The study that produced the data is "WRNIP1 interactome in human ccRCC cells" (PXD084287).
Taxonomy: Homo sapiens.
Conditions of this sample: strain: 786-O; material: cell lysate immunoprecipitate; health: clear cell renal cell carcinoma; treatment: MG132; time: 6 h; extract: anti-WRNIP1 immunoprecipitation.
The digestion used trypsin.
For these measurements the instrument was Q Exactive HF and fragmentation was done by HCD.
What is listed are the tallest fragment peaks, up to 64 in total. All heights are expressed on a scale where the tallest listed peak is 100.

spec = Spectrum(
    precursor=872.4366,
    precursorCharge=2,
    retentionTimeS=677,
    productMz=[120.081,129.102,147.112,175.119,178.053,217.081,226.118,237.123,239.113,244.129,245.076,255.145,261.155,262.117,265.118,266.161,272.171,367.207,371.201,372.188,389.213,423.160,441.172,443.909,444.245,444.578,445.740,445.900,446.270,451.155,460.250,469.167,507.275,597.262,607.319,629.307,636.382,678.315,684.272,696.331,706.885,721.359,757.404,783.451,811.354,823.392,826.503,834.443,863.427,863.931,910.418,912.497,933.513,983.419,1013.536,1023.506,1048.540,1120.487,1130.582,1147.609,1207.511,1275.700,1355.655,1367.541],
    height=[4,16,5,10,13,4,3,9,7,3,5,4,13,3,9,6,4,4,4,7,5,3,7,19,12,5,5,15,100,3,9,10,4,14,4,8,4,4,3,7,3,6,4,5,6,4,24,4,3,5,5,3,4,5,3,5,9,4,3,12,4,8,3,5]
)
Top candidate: DDTHKVDVINFAQNK (99%)
PTMs: none
Elemental formula: C75H118N22O26
Bond coverage: 13 of 14
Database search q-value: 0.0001
Protein match: Protein transport protein Sec16A (SEC16A, O15027)
Observed mass: 1742.859 Da
Interpreted peaks: 129.10 y1-H2O, 597.26 b5, 261.16 y2, 1147.61 y10, 469.17 b4, 460.25 y4, 1048.54 y9, 1275.70 y11, 441.17 a4, 696.33 b6, 372.19 y3-NH3, 721.36 y6, 811.35 b7, 389.21 y3, 910.42 b8, 863.93 prec-H2O^2+ M+1, 147.11 y1, 1023.51 b9, 678.32 b6-H2O, 757.40 y13^2+, 834.44 y7, 120.08 F immonium, 607.32 y5, 933.51 y8, 371.20 y3-H2O, 367.21 int(THK), 244.13 y2-NH3, 1355.66 b12, 451.16 b4-H2O, 706.89 y12^2+, 863.43 prec-H2O^2+, 1130.58 y10-NH3